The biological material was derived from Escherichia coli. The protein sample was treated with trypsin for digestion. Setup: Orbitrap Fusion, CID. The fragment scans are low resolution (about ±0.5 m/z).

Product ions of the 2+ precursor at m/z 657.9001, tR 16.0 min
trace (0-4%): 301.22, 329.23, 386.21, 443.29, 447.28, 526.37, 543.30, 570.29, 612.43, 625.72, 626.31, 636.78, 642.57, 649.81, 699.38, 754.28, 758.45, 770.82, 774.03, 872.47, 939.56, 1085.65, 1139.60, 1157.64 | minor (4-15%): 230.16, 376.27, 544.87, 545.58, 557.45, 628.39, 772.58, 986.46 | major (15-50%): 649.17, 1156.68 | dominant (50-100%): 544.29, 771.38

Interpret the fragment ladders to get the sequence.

The neutral mass calculated from the precursor m/z 657.9001 and charge 2+ is 1313.786 Da.

y ladder, read from the C-terminal end, beginning with water plus a proton (19.018):
y1 376.27: +357.25 = K(+229.16)
y2 447.28: +71.01 = A
y3 544.29: +97.01 = P
y5 758.45: +214.16 = perhaps D + V, or L/I + T (order unknown)
y7 986.46: +228.01 = perhaps D + L/I, or E + V, or M + P, or N + N (order unknown)
Subtract the last y ion from the whole peptide (MH+): 328.33 = V with the terminal +229.16

Starting from a proton (1.007), the b series reads from the N-terminus:
b1 329.23: +328.22 = V with the terminal +229.16
b2 443.29: +114.06 = N
b3 557.45: +114.16 = N
b5 771.38: +213.93 = perhaps D + V, or L/I + T (order unknown)
b7 939.56: +168.18 = perhaps A + P (order unknown)
What is left from the last b ion to MH+ less water: 357.22 = K(+229.16)

From these steps alone: [+229.1629]-VNN[213.93]PAK[+229.1629].

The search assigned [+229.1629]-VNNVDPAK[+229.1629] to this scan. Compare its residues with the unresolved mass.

Gap 213.93 -> VD (214.095)
Whole peptide: calculated 1313.771 Da, measured 1313.786.

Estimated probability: 99%
Identified fragments: 376.27 y1 | 447.28 y2 | 544.29 y3 | 758.45 y5 | 986.46 y7 | 329.23 b1 | 443.29 b2 | 557.45 b3 | 771.38 b5 | 939.56 b7 | 526.37 y3-H2O | 754.28 b5-NH3 | 301.22 a1 | 628.39 a4 | 649.17 parent-H2O++ | 772.58 b5 iso1